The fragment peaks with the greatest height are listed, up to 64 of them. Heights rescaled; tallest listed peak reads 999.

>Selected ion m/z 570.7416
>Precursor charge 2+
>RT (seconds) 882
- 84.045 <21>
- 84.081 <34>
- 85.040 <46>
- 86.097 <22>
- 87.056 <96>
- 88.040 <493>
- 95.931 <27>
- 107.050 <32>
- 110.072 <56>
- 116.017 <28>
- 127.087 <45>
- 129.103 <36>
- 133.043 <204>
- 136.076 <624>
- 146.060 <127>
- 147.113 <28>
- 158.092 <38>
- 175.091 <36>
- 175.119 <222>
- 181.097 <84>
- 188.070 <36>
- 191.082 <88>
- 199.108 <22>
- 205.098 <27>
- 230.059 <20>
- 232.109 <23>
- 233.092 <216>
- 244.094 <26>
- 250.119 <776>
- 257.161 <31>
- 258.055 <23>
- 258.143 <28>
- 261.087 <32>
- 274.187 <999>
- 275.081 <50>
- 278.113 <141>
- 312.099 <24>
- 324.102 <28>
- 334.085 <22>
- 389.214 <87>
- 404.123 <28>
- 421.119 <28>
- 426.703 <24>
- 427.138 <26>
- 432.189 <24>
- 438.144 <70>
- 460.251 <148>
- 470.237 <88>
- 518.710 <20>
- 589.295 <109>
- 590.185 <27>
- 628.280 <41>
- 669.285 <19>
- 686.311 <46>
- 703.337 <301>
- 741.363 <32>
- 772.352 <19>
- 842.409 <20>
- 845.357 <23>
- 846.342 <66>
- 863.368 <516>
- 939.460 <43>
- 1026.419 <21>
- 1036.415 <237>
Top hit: NYC[+57.0215]NEADVR
Probability correct: 99%
Other candidates: n/a
PTMs: carbamidomethylation on C3
Calculated mass: 1139.4666 Da
Error: +1.8 ppm
Explained intensity: 75%
Observed mass: 1139.469 Da
What each peak is:
84.045,imm. E-H2O
87.056,a1
88.040,imm. D
133.043,imm. C(cam)
136.076,imm. Y
158.092,y1-NH3
175.119,y1
244.094,internal-NE
250.119,a2
257.161,y2-NH3
261.087,b2-NH3
274.187,y2
275.081,internal-C[+57.0215]N
278.113,b2
324.102,internal-YC[+57.0215]
389.214,y3
404.123,internal-C[+57.0215]NE
421.119,b3-NH3
432.189,y7++
438.144,b3
460.251,y4
589.295,y5
686.311,y6-NH3
703.337,y6
845.357,y7-H2O
846.342,y7-NH3
863.368,y7
Looks chimeric with: AMPTIGHGSDR [z=2] - y6 628.280, y7 741.363, y8 842.409, y9 939.460

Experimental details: Protease: trypsin. MS2 fragmentation method: HCD.